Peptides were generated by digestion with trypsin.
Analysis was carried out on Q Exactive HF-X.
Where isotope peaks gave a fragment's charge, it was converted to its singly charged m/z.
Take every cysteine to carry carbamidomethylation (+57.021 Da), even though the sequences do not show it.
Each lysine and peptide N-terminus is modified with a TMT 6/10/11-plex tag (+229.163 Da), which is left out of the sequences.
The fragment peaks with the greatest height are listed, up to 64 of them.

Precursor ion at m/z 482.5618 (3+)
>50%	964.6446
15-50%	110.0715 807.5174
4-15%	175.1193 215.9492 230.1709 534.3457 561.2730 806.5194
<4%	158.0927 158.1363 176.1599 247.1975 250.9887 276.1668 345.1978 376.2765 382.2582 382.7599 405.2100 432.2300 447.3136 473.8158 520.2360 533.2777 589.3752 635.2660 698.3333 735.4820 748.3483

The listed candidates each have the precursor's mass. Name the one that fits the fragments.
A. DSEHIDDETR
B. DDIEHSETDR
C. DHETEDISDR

A fits best. Matched b and y ion counts: 10 for A, 3 for B and 2 for C.

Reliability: firm
What each peak is:
110.0715 → imm(H)
230.1709 → intact tag
561.2730 → b3
175.1193 → y1
276.1668 → y2
635.2660 → y5
698.3333 → b4
533.2777 → a3
158.0927 → y1-NH3
520.2360 → y4
432.2300 → b2
405.2100 → y3
748.3483 → y6
345.1978 → b1